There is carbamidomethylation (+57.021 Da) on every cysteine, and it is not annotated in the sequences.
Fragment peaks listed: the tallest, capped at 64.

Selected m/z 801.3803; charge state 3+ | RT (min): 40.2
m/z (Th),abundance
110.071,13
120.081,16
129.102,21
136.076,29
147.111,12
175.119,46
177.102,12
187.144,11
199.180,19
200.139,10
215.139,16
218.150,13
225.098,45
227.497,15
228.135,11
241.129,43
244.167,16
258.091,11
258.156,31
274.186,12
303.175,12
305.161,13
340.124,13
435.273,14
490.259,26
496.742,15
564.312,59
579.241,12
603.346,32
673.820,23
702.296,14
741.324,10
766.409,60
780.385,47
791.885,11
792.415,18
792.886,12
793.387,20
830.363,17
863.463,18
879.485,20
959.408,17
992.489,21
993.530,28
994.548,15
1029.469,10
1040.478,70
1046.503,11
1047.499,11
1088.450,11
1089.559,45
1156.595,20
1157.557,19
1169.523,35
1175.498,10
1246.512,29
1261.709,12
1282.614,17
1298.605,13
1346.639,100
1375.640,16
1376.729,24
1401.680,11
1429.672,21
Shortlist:
1. SAEREEQEESAYNLYISEVR - near certain, 99%
Formula: C101H156N28O40 | Calculated mass: 2401.1034 Da | Mass error: +6.5 ppm | Matched intensity: 27% | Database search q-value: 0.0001 | Protein: Dystonin (DST, A0AAA9SCC2) | Protein positions: 1150-1169 | Neutral mass: 2401.119 Da | Order not fixed by the main ion series: S1-E6, S17-E18
Matched peaks:
136.076,imm. Y
175.119,y1
274.186,y2
490.259,y4
579.241,b10-18^2
603.346,y5
702.296,b6
766.409,y6
830.363,b7
879.485,y7
959.408,b8
993.530,y8
1088.450,b9
1156.595,y9
1175.498,b10
1246.512,b11

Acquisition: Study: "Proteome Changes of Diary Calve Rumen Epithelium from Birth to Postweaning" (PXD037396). The sample was sourced from Bos taurus. Experimental condition: strain: Holstein; material: rumen epithelium. The proteins were cleaved with trypsin. Instrument used: Q Exactive HF. Fragmentation used: HCD.